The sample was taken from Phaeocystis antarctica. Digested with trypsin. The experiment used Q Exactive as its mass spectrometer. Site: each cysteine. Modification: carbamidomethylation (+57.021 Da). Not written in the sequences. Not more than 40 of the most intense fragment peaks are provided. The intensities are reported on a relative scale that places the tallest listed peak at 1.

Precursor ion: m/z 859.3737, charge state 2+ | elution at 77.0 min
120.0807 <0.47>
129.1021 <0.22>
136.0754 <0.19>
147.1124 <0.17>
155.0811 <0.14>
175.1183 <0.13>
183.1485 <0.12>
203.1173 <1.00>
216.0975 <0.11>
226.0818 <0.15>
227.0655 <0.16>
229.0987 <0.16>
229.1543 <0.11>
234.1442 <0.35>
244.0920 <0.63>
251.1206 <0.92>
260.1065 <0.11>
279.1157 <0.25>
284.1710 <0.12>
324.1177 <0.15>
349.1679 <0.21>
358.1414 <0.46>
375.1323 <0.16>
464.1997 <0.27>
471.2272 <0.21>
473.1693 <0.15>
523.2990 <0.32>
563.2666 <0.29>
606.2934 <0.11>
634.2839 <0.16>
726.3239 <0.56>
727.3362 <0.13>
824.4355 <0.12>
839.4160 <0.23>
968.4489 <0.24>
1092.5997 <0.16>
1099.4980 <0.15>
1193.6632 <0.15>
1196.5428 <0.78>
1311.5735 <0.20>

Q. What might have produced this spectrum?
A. FMQDPMEIYVDDSK (near certain)

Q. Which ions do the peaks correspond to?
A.
147.1124  y1
234.1442  y2
349.1679  y3
464.1997  y4
563.2666  y5
726.3239  y6
839.4160  y7
968.4489  y8
1099.4980  y9
1196.5428  y10
1311.5735  y11
279.1157  b2
129.1021  y1-18
251.1206  a2
216.0975  int QD-28
229.0987  int PM
244.0920  int QD
260.1065  int MQ
358.1414  int PME
375.1323  int MQD
471.2272  int PMEI
473.1693  int DPME
120.0807  imm(F)
136.0754  imm(Y)

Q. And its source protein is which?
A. RNA helicase (PANT1444_LOCUS2960, A0A7S0HC35), residues 255 to 268; it is shared, with other genes numbering 1.

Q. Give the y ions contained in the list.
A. y1, y2, y3, y4, y5, y6, y7, y8, y9, y10 and y11.

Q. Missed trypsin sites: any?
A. There are none.